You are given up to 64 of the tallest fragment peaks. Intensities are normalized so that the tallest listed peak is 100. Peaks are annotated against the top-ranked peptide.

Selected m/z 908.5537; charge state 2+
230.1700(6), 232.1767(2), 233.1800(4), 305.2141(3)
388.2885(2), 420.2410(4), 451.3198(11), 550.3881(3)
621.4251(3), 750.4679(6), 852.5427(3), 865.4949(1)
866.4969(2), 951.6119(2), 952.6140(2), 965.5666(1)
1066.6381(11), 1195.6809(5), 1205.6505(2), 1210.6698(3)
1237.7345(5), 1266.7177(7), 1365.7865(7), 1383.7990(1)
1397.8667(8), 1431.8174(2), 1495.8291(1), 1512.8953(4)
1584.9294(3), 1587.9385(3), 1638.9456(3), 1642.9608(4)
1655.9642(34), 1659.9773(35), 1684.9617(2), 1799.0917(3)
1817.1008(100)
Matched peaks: 305.2141 tag ion | 420.2410 b_1 | 451.3198 y_1 | 550.3881 y_2 | 621.4251 y_3 | 750.4679 y_4 | 852.5427 b_2 | 865.4949 y_5 | 951.6119 b_3 | 1066.6381 b_4 | 1195.6809 b_5 | 1266.7177 b_6 | 1365.7865 b_7
Peptide call: (tmtpro)-DK(tmtpro)VDEAVK(tmtpro) [0.99]
PTMs: a TMTpro tag on the N-terminus, a TMTpro tag on K2 and a TMTpro tag on K8 | Theoretical neutral mass: 1815.0923 Da | Precursor mass error: +0.3 ppm | Backbone bonds with an ion: 7 of 7 | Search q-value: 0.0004 | Protein match: Bifunctional glutamate/proline--tRNA ligase (EPRS, A0A9F5IZ24) | Residues: 866-873 | Order taken from the database: none

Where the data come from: Taxon: Python bivittatus. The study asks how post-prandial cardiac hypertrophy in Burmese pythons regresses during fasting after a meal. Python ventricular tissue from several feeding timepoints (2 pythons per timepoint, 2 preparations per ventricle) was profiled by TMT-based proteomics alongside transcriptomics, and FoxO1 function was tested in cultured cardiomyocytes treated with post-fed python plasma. The sample was digested using trypsin. Data acquired on Q Exactive HF-X. The peak lists were processed by MaxQuant, which moves fragments of known charge to their 1+ m/z.